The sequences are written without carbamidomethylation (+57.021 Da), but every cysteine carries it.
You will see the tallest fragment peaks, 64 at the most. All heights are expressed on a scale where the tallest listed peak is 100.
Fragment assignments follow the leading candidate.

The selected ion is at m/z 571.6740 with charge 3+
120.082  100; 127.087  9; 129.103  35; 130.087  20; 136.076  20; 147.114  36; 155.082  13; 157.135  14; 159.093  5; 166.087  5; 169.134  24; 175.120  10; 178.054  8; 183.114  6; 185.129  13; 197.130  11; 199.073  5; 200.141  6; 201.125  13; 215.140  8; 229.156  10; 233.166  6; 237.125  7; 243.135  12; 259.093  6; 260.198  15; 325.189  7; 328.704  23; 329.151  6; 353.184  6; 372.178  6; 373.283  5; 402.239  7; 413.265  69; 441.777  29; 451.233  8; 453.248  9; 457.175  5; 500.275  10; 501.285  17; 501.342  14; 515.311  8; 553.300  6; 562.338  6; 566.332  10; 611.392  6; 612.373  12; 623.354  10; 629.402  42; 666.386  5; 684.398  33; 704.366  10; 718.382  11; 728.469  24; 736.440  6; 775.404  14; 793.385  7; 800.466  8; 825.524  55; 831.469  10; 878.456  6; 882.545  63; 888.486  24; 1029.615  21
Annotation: y1 +K 147.114; y2 +L 260.198; y3 +I 373.283; y4 +Q 501.342; y5 +Q 629.402; y6 +V 728.469; y7 +P 825.524; y7 2+ 413.265; y8 +G 882.545; y8 2+ 441.777; y9 +F 1029.615; y9 2+ 515.311; y14 2+ 800.466; b2 +IA 185.129; b6 684.398; b7 +F 831.469; b8 +G 888.486; y1-H2O 129.103; y1-NH3 130.087; y5-NH3 612.373; b5-H2O 553.300; b6-H2O 666.386; a2 157.135; int GP-CO 127.087; int GP 155.082; int PV-CO 169.134; int PV 197.130; int AK 200.141; int EI-CO 215.140; int EI 243.135; int EE 259.093; int PVQ 325.189; int EEI 372.178; int PVQQ 453.248; int KEEI 500.275; int PVQQI 566.332; Imm-F 120.082
Candidate: IAKEEIFGPVQQILK
Certainty: 0.99
Backbone bonds with an ion: 11 of 14
Residues the ladder does not order: K3-I6

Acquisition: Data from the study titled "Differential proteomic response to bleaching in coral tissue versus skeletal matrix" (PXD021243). Inner skeleton pieces sonicated in urea/bicarbonate, reduced with TCEP, alkylated with iodoacetamide, trypsin digested, desalted on spin columns; label-free nanoLC-MS/MS on a fused silica capillary column with Q Exactive Plus. Sample conditions: organism: Montipora capitata; material: skeletal matrix; treatment: non-bleached. The peptides result from digestion with trypsin. Fragmentation mode: HCD.